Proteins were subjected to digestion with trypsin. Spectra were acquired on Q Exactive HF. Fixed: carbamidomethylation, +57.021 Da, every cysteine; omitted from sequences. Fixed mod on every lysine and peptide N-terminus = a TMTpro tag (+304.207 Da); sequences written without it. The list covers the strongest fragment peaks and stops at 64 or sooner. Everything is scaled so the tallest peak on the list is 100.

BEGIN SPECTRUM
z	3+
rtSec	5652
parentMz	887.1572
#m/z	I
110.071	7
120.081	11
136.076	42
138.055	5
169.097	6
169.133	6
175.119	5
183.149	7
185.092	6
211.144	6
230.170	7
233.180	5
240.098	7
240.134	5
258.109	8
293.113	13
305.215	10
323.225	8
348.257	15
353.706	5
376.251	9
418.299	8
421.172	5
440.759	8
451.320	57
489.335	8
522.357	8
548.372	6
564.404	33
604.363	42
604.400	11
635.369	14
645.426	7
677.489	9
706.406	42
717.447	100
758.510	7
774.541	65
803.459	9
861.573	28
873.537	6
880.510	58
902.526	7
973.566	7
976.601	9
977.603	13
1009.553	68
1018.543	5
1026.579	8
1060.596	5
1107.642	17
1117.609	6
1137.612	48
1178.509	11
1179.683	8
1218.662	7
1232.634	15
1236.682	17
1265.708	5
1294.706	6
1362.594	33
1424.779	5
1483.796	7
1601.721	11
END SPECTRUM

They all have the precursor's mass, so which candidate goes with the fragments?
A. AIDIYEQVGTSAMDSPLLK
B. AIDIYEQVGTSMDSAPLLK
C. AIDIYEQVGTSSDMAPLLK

Answer: A (AIDIYEQVGTSAMDSPLLK). b and y ions that find a matching peak: 16 for A, 13 for B and 14 for C.

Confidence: 0.99
Peak annotations: 451.320 [y(1) +K] | 564.404 [y(2) +L] | 677.489 [y(3) +L] | 774.541 [y(4) +P] | 861.573 [y(5) +S] | 976.601 [y(6) +D] | 1107.642 [y(7) +M] | 1265.708 [y(9) +SA] | 376.251 [b(1) +A] | 489.335 [b(2) +I] | 604.363 [b(3) +D] | 717.447 [b(4) +I] | 880.510 [b(5) +Y] | 1009.553 [b(6) +E] | 1137.612 [b(7) +Q] | 1236.682 [b(8) +V] | 1218.662 [b(8)-H2O] | 348.257 [a(1)] | 183.149 [int. PL-CO] | 185.092 [int. SP] | 211.144 [int. PL] | 240.098 [int. EQ-H2O] | 258.109 [int. EQ] | 293.113 [int. YE] | 421.172 [int. YEQ] | 136.076 [imm. Y] | 305.215 [whole tag]